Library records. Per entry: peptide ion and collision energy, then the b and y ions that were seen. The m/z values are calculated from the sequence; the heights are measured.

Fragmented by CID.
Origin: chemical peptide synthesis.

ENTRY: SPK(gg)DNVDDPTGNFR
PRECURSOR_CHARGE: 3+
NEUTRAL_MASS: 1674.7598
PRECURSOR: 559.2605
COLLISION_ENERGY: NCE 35
M/Z       rel. int. ion
=============================
185.092   1         b2
322.187   3         y2
328.654   1         b5^2
346.180   75        y6^2
378.188   18        b6^2
403.693   21        y7^2
427.230   9         b3
435.701   26        b7^2
436.230   9         y3
461.207   8         y8^2
493.252   100       y4
510.741   2         y9^2
542.257   17        b4
592.265   9         b10^2
594.299   22        y5
620.776   2         b11^2
625.276   1         y11^2
656.300   4         b5
677.797   2         b12^2
691.352   50        y6
746.345   4         y12^2
755.368   16        b6
806.379   14        y7
870.395   19        b7
921.406   10        y8
985.422   34        b8

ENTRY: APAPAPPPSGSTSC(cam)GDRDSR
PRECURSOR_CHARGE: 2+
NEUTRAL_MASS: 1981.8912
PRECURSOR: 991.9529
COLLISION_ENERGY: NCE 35
M/Z       rel. int. ion
=============================
337.187   2         b4
377.178   6         y3
408.224   6         b5
505.277   2         b6
533.279   15        y4
648.306   2         y5
691.292   5         y13^2
705.327   3         y6
739.818   3         y14^2
788.344   37        y15^2
803.868   2         b17^2
823.863   6         y16^2
843.436   2         b10
861.381   2         b18^2
872.389   55        y17^2
904.897   1         b19^2
907.908   100       y18^2
930.468   5         b11
952.390   8         y8
956.434   16        y19^2
1053.438  3         y9
1118.548  2         b13
1140.470  2         y10
1450.627  20        b16
1478.629  5         y14
1575.682  5         y15
1606.728  4         b17
1721.755  56        b18
1808.787  1         b19
1814.809  1         y18

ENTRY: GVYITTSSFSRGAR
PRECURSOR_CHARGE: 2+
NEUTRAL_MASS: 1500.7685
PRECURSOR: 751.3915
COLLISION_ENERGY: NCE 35
M/Z       rel. int. ion
=============================
303.178   33        y3
320.160   73        b3
390.709   9         y7^2
433.245   12        b4
434.225   21        y8^2
459.279   15        y4
484.749   15        y9^2
534.292   18        b5
535.273   39        y10^2
546.311   12        y5
591.815   42        y11^2
600.306   9         b11^2
628.817   24        b12^2
635.340   21        b6
664.336   33        b13^2
673.347   100       y12^2
693.379   58        y6
722.372   15        b7
780.411   30        y7
809.404   3         b8
867.443   24        y8
956.472   3         b9
968.491   30        y9
1043.504  6         b10
1069.538  52        y10
1182.623  12        y11
1199.605  33        b11
1256.627  9         b12
1327.664  94        b13
1345.686  45        y12